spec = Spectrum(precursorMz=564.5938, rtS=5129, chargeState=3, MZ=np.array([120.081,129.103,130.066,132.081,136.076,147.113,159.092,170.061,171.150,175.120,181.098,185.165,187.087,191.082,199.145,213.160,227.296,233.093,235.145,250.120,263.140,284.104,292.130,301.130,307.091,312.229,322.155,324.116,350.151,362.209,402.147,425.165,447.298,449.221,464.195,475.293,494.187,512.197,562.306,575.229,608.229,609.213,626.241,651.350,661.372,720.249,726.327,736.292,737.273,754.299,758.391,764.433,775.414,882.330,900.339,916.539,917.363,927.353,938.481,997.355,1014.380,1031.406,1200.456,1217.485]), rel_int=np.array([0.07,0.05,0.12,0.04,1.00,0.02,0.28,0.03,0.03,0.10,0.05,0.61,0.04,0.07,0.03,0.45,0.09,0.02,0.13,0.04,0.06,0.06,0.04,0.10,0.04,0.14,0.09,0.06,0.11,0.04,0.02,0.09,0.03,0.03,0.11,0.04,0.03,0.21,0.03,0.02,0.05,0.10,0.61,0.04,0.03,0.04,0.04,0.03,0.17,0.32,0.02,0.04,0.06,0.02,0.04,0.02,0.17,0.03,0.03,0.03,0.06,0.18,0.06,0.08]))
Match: IVVYWNYQNSTC[+45.9877]R, probability 99%
Cleavages seen: 11 of 12
Measured neutral mass: 1690.760 Da
Residues whose order the peaks leave open: I1-V2
Matched peaks:
Imm-Y: 136.076
Imm-W: 159.092
internal-VV-CO: 171.150
y1: 175.120
a2: 185.165
internal-VV: 199.145
b2: 213.160
internal-VY-CO: 235.145
internal-VY: 263.140
internal-YQ: 292.130
internal-WN: 301.130
y2-NH3: 307.091
b3: 312.229
internal-YW-CO: 322.155
y2: 324.116
internal-YW: 350.151
internal-VVY: 362.209
y3: 425.165
a4: 447.298
internal-VYW: 449.221
internal-YWN: 464.195
b4: 475.293
y4-H2O: 494.187
y4: 512.197
y5-H2O: 608.229
y5-NH3: 609.213
y5: 626.241
b5: 661.372
y6-H2O: 736.292
y6-NH3: 737.273
y6: 754.299
b6-NH3: 758.391
b6: 775.414
y7-NH3: 900.339
y7: 917.363
b7: 938.481
y8-NH3: 1014.380
y8: 1031.406
y9-NH3: 1200.456
y9: 1217.485

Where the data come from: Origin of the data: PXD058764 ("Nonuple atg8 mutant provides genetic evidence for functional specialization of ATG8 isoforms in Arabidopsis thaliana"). Biological source: Arabidopsis thaliana. Conditions of this sample: strain: Col-0; material: seedlings, 7-day-old; extract: streptavidin pull-down of biotinylated proteins, on-bead trypsin digest. Peptides were generated by digestion with trypsin. Fragmentation was carried out by HCD, with Orbitrap Exploris 480 as the instrument.